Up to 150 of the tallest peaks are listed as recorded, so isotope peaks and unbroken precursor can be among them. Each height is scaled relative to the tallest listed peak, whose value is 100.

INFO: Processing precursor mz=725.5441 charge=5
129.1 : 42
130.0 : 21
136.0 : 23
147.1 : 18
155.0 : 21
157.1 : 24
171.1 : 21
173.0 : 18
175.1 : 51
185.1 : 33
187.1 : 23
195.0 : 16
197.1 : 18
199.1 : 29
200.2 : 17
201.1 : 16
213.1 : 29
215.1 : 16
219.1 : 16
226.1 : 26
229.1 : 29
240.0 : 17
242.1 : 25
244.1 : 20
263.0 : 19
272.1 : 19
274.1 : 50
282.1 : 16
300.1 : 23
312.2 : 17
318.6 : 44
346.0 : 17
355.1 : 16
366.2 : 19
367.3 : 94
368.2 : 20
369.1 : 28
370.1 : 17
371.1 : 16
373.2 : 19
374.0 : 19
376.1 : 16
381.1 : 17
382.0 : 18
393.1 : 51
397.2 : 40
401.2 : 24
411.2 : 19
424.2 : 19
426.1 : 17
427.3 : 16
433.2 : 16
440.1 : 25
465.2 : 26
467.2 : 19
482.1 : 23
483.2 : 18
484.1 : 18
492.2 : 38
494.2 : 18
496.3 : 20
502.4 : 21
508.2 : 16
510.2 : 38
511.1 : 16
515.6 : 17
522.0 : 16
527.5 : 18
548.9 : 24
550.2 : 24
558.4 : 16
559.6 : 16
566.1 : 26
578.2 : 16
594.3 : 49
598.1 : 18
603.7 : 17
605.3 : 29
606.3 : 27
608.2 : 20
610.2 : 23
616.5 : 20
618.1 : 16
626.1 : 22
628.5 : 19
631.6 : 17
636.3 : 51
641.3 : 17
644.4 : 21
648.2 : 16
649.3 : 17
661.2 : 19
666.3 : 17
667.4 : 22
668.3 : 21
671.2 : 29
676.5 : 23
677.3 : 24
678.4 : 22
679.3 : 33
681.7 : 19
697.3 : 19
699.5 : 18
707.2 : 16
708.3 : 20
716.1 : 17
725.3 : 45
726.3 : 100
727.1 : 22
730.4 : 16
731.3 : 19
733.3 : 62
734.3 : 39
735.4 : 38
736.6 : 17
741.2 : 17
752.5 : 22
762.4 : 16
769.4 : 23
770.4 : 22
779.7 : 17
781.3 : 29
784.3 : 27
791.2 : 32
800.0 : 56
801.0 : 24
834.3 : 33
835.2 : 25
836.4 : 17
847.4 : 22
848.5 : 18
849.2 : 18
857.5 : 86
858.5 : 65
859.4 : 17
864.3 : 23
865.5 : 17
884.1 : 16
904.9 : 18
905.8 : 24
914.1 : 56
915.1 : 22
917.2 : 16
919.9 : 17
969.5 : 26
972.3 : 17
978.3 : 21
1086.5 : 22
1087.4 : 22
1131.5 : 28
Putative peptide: ACVVHGS[Phospho]DLKDM[Oxidation]TSEQLDEILRDHTEIVFAR
Probability: 55%
Other candidates: ACVVHGSDLKDM[Oxidation]T[Phospho]SEQLDEILRDHTEIVFAR (20%); ACVVHGSDLKDM[Oxidation]TS[Phospho]EQLDEILRDHTEIVFAR (20%)
Protein: Sodium/potassium-transporting ATPase subunit alpha-2 (Atp1a2, P06686) | Organism: Rattus norvegicus
Fragment matches (top candidate):
mz,ion
175.1,y1
393.1,y3
492.2,y4
605.3,y5
1087.4,y9
800.0,y13²⁺
857.5,y14²⁺
914.1,y15²⁺
274.1,b3
373.2,b4
510.2,b5
849.2,b8
636.3,b7-H3PO4
318.6,b7-H3PO4²⁺
864.3,b9-H3PO4
147.1,a2
511.1,b5 13C
865.5,b9-H3PO4 13C

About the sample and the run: Origin (species): Rattus norvegicus. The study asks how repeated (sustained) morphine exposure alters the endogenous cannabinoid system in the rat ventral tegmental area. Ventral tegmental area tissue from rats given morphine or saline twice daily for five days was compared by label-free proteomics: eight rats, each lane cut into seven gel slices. Recorded for this sample: strain: Sprague Dawley; material: ventral tegmental area tissue; extract: RIPA lysate, SDS-PAGE in-gel trypsin digest. Measured on Orbitrap Fusion Lumos. Low-resolution MS/MS; allow 0.5 m/z on fragment masses.